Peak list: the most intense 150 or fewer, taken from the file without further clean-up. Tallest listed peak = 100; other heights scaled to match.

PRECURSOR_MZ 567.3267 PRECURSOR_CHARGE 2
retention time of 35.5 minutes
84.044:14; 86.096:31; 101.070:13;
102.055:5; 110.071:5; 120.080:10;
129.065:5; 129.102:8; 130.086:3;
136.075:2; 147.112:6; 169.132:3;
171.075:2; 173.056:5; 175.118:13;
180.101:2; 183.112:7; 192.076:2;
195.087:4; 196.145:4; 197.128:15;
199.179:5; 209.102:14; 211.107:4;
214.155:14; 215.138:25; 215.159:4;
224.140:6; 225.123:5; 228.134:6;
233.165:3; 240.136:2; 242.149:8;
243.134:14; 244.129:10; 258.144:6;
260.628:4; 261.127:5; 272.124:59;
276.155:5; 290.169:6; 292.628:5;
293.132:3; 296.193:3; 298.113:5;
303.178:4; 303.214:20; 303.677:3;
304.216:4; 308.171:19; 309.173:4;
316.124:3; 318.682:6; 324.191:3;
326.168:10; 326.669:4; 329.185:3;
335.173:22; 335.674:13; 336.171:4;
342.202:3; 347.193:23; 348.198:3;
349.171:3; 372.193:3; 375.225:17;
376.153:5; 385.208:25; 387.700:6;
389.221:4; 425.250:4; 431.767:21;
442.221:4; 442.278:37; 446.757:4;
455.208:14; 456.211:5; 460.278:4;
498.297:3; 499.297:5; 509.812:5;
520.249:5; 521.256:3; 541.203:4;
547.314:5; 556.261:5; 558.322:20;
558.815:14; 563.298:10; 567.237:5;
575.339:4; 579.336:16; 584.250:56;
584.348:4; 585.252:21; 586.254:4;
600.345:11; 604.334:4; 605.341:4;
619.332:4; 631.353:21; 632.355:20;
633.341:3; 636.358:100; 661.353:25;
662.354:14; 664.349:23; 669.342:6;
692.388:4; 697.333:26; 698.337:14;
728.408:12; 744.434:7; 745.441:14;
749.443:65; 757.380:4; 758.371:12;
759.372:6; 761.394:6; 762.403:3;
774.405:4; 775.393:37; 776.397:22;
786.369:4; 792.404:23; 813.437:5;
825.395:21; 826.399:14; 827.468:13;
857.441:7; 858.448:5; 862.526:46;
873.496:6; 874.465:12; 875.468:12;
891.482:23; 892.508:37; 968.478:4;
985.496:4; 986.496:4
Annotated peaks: 175.118 -> y1+, 442.278 -> y4+, 579.336 -> y5+, 290.169 -> y5++, 636.358 -> y6+, 318.682 -> y6++, 749.443 -> y7+, 375.225 -> y7++, 862.526 -> y8+, 431.767 -> y8++, 509.812 -> y10++, 173.056 -> b2+, 272.124 -> b3+, 385.208 -> b4+, 498.297 -> b5+, 425.250 -> y4-NH3+, 619.332 -> y6-NH3+, 244.129 -> a3+, 558.322 -> prec-H2O++, 558.815 -> prec-NH3++, 86.096 -> imm(L/I), 110.071 -> imm(H)
Putative IDs: {"DGVLIGHPAVR": "high, 99%"}
PTMs: none; Chemical formula: C50H84N16O14; Precursor mass error: +3.1 ppm; Intensity explained: 32%; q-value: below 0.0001; Taxon: Toxoplasma gondii; Observed mass: 1132.639 Da
Probable second peptide in the scan: AHVM[Oxidation]EIQVNGGSIAEK (3+), giving 147.112 -> y1+, 209.102 -> b2+, 276.155 -> y2+, 308.171 -> b3+, 347.193 -> y3+, 455.208 -> b4+, 460.278 -> y4+, 584.250 -> b5+, 604.334 -> y6+, 661.353 -> y7+, 697.333 -> b6+, 775.393 -> y8+, 825.395 -> b7+, 874.465 -> y9+

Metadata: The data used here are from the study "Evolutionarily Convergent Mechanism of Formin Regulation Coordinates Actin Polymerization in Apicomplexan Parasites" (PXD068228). Organism(s): Toxoplasma gondii ME49. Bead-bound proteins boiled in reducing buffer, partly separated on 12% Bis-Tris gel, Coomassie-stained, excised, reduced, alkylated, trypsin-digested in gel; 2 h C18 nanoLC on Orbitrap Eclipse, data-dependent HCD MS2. Sample details: strain: ME49; extract: in-gel tryptic digest. Proteolysis: trypsin. The mass spectrometer used for acquisition was Orbitrap Eclipse.